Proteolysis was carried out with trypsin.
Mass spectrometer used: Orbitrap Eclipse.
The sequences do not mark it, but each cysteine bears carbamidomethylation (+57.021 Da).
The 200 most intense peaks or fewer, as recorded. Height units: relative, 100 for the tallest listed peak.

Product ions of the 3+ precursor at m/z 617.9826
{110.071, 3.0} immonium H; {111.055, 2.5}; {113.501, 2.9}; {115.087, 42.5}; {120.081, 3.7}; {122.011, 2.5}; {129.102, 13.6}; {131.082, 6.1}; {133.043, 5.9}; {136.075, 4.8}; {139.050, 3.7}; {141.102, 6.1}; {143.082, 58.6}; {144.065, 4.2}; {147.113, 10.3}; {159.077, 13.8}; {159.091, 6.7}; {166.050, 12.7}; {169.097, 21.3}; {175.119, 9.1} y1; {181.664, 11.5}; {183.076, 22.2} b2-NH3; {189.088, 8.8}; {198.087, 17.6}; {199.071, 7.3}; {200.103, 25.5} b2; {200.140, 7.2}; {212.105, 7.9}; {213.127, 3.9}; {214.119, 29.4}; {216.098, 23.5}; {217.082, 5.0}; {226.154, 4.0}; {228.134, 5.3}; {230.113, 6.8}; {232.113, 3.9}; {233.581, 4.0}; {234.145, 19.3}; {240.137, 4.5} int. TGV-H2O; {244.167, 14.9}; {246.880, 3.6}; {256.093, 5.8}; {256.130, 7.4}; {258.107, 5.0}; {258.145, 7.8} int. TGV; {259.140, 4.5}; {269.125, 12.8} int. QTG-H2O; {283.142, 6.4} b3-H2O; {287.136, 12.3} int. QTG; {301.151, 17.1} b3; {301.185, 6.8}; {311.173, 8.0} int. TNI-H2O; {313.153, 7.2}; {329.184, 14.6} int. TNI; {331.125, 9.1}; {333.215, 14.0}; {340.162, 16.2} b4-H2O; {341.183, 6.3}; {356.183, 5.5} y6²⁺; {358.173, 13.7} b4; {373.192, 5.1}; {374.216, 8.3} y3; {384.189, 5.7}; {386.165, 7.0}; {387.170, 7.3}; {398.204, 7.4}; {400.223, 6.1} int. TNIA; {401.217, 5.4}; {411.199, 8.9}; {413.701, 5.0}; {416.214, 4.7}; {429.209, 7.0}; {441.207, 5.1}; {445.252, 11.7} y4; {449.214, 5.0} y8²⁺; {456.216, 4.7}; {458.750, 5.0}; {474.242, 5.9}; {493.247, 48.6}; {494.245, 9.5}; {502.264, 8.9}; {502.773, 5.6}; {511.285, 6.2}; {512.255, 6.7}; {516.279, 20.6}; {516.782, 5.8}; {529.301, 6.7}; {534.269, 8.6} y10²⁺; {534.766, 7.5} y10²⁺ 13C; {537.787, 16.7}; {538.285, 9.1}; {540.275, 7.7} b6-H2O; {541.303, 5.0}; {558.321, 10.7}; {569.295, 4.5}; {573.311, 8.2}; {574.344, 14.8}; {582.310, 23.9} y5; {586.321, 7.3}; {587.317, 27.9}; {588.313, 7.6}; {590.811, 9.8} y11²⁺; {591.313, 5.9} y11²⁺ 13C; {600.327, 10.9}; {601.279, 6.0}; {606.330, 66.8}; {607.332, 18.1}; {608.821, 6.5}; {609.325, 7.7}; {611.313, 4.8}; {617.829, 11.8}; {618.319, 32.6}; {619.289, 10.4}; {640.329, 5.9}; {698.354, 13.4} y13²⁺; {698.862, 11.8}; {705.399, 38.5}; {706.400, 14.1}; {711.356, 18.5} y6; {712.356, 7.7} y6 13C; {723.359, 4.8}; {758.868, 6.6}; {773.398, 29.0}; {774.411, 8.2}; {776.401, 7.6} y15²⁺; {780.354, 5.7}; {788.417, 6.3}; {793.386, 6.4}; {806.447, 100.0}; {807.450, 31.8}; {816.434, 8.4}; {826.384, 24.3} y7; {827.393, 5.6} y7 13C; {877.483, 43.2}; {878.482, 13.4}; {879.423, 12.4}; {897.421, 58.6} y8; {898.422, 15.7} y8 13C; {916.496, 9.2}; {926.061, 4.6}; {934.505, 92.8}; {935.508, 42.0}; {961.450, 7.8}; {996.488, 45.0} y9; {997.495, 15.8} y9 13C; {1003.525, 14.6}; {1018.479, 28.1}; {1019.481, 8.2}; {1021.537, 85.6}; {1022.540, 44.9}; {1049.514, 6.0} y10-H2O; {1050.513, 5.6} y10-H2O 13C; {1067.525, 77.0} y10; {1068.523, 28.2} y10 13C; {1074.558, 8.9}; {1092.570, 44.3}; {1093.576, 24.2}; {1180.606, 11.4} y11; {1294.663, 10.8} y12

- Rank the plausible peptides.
  AQTGVTNIAVADEHAAQR (99%)
Probable second peptide in the scan: AAASGATVLCVSK, charge 2, m/z 617.83; its peaks: 143.08 is b2; 147.11 is y1; 214.12 is b3; 234.15 is y2; 333.22 is y3; 429.21 is b6; 493.25 is y4; 606.33 is y5; 705.40 is y6; 806.45 is y7; 877.48 is y8; 934.51 is y9; 1021.54 is y10; 1092.57 is y11